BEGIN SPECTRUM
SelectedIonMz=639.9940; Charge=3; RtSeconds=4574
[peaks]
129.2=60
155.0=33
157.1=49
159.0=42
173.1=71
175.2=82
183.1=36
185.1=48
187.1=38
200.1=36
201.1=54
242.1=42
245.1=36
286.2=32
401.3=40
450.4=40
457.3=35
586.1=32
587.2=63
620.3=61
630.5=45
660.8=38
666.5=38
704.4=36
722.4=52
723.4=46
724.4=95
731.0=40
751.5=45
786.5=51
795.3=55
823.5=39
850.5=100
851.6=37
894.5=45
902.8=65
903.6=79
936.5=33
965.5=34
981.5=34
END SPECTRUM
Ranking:
- LSEQNLDHMVMGIFRK (confident)
PTMs: none
Formula: C83H136N24O24S2
Precursor mass error: +0.1 ppm
Bond coverage: 9 of 15
Measured neutral mass: 1916.960 Da
Fragment ions: [(129.2, "y1-H2O"), (173.1, "a2"), (183.1, "b2-H2O"), (201.1, "b2"), (450.4, "y3"), (620.3, "y5"), (731.0, "y12++"), (751.5, "y6"), (795.3, "y13++"), (850.5, "y7"), (851.6, "y7 13C"), (902.8, "y15++"), (981.5, "y8")]

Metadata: This sample is of Mycolicibacterium smegmatis origin. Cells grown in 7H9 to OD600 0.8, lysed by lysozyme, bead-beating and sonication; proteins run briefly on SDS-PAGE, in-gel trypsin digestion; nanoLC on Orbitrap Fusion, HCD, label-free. Sample details: material: whole cells; medium: Middlebrook 7H9; time: mid-exponential phase (OD600 0.8); genotype: wild type. Protease used: trypsin. What were the spectra measured on? Orbitrap Fusion. Fragment masses are of low resolution, good to about 0.5 m/z.